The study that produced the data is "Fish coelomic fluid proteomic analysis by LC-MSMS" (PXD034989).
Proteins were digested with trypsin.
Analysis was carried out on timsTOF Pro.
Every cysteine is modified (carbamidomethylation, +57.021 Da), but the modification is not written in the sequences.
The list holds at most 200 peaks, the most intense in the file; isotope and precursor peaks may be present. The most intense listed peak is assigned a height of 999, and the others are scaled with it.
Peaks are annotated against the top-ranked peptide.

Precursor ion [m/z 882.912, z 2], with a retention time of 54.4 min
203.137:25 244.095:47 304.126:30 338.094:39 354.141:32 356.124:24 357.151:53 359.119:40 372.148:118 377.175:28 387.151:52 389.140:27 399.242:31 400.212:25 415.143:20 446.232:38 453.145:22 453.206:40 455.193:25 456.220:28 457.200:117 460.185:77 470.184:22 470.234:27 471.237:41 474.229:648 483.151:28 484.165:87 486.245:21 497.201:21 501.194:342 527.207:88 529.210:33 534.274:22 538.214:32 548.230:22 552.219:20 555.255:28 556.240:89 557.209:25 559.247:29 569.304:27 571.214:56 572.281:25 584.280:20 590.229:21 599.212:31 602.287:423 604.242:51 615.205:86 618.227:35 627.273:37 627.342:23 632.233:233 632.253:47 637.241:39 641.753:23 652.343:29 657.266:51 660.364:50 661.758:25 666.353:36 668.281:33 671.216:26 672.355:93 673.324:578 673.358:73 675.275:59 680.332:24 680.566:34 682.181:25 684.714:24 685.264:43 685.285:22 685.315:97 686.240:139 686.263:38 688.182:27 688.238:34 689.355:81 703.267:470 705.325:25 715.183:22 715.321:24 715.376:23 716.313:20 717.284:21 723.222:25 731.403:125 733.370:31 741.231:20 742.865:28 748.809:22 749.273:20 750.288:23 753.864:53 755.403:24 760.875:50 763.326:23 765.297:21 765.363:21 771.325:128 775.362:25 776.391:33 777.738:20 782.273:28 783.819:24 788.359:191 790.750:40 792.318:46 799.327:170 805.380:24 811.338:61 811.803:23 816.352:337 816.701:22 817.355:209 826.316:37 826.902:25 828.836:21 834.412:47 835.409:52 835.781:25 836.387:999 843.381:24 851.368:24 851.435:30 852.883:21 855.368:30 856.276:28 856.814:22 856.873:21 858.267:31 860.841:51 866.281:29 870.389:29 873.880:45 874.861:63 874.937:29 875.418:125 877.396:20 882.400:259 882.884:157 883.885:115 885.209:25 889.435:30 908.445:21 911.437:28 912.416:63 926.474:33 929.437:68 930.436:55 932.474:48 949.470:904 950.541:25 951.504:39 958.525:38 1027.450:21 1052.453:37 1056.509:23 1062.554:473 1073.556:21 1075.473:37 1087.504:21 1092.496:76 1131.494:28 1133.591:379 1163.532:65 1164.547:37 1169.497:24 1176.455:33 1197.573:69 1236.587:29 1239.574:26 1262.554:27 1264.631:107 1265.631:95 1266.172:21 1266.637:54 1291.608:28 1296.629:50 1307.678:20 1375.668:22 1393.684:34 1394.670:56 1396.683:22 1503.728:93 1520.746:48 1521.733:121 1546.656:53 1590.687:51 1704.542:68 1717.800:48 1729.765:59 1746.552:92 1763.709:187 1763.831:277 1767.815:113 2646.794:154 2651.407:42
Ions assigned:
b2: 244.095
b3-H2O: 354.141
b3: 372.148
y3: 377.175
internal-EQE: 387.151
y4-H2O: 456.220
y4-NH3: 457.200
internal-QEMA: 460.185
y4: 474.229
b4-NH3: 484.165
b4: 501.194
y5-H2O: 584.280
y5: 602.287
b5-NH3: 615.205
b5: 632.233
y6: 673.324
a6: 675.275
b6-H2O: 685.264
b6-NH3: 686.240
b6: 703.267
a7: 788.359
b7-NH3: 799.327
b7: 816.352
b7 13C: 817.355
y7: 836.387
b8-NH3: 912.416
b8: 929.437
b8 13C: 930.436
y8: 949.470
y9: 1062.554
b9-NH3: 1075.473
b9: 1092.496
y10: 1133.591
b10: 1163.532
y11: 1264.631
y11 13C: 1265.631
y11 13C2: 1266.637
y12-H2O: 1375.668
y12: 1393.684
y13-H2O: 1503.728
y13: 1521.733
Candidate peptides:
1. NEQEMAILYAQPSDR (prob. 0.99)
Modifications: none
Chemical formula: C74H117N21O27S
Calculated mass: 1763.8148 Da
Explained intensity: 55%
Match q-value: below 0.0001